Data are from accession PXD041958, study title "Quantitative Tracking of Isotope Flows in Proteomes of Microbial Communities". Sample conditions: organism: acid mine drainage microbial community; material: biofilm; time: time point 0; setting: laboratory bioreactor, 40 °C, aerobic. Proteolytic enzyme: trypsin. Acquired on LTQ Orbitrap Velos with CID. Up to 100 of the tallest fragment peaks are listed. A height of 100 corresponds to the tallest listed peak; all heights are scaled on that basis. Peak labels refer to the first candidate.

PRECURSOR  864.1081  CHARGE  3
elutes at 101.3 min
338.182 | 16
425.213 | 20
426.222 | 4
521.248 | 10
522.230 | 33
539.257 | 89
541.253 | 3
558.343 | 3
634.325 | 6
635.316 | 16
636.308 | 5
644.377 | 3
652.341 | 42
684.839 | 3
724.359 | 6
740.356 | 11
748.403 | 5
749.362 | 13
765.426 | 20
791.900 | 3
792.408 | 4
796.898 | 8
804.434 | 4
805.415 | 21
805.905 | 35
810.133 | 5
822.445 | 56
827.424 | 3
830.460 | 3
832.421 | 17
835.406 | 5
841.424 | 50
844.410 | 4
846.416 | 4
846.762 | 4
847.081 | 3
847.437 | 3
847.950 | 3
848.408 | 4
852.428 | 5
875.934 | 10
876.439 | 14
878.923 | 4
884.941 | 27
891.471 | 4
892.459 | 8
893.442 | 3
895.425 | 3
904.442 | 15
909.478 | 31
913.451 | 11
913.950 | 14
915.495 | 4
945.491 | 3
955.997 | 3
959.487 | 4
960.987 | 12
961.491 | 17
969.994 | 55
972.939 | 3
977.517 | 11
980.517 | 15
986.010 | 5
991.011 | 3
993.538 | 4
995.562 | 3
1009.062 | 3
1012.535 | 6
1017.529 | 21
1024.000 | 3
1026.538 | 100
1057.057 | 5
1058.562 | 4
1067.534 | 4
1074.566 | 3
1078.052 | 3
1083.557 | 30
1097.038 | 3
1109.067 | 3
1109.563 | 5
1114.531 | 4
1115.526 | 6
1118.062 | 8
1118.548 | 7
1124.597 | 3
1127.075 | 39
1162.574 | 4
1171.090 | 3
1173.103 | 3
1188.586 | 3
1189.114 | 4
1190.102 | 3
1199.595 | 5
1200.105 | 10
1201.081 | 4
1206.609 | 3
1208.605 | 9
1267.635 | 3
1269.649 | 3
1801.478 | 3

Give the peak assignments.
338.182 -> y2 | 425.213 -> y3 | 539.257 -> y4 | 652.341 -> y5 | 765.426 -> y6 | 822.445 -> y7 | 909.478 -> y8 | 980.517 -> y9 | 1267.635 -> b12 | 634.325 -> b12^2 | 684.839 -> b13^2 | 749.362 -> b14^2 | 805.905 -> b15^2 | 841.424 -> b16^2 | 884.941 -> b17^2 | 913.451 -> b18^2 | 969.994 -> b19^2 | 1026.538 -> b20^2 | 1083.557 -> b21^2 | 1127.075 -> b22^2 | 1208.605 -> b23^2 | 521.248 -> y4-H2O | 522.230 -> y4-NH3 | 635.316 -> y5-NH3 | 748.403 -> y6-NH3 | 804.434 -> y7-H2O | 805.415 -> y7-NH3 | 891.471 -> y8-H2O | 892.459 -> y8-NH3 | 740.356 -> b14-H2O^2 | 796.898 -> b15-H2O^2 | 832.421 -> b16-H2O^2 | 875.934 -> b17-H2O^2 | 904.442 -> b18-H2O^2 | 960.987 -> b19-H2O^2 | 1017.529 -> b20-H2O^2 | 1118.062 -> b22-H2O^2 | 1199.595 -> b23-H2O^2 | 876.439 -> b17-H2O^2 iso1 | 913.950 -> b18^2 iso1 | 961.491 -> b19-H2O^2 iso1 | 1200.105 -> b23-H2O^2 iso1

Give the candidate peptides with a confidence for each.
#1 SFALGPTHEEVVTELASGLLNSYR (high)

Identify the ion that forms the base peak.
Ion b20^2 is the peak at m/z 1026.538: the first 20 residues (SFALGPTHEEVVTELASGLL), charge 2+.

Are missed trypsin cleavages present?
No site was missed.